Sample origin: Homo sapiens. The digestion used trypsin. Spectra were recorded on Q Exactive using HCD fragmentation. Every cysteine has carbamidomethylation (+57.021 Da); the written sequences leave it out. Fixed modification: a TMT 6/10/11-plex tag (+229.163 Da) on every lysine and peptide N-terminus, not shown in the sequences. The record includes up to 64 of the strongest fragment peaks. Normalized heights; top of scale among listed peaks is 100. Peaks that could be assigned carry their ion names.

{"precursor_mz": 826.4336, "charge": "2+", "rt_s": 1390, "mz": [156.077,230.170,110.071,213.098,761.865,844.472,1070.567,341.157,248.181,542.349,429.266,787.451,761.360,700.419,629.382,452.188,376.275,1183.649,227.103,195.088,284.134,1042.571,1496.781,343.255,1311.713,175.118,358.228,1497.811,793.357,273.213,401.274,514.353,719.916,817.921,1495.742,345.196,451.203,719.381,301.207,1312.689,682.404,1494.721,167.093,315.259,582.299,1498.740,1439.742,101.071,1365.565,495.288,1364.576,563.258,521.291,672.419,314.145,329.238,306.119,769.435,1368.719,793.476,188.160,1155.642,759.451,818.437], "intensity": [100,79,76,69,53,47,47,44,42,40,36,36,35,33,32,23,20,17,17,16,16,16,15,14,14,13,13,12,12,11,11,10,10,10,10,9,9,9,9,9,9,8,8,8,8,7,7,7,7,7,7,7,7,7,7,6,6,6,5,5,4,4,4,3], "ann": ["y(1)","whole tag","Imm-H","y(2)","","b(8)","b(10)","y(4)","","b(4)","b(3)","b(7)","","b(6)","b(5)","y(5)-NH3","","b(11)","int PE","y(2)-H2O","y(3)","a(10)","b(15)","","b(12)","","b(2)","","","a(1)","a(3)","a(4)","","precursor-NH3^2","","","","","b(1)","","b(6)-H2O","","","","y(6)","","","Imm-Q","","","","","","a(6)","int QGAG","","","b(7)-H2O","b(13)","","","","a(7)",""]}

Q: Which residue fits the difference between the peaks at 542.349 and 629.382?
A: Gap: 87.033 | Match: serine (S) | Residue mass: 87.032

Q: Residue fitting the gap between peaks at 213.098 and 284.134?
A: Gap of 71.036 observed, consistent with residue mass 71.037 for alanine (A).

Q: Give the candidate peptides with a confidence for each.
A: AGAISASGPELQGAGH
Confidence in the match: firm, 99%

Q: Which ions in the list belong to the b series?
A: b1, b2, b3, b4, b5, b6, b7, b8, b10, b11, b12, b13 and b15.

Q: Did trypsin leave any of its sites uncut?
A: It has none.

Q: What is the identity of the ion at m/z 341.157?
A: m/z 341.157 is y(4): the last 4 residues (GAGH), charge 1+.

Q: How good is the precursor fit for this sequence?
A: The calculated m/z is 826.4337, so the error is -0.1 ppm.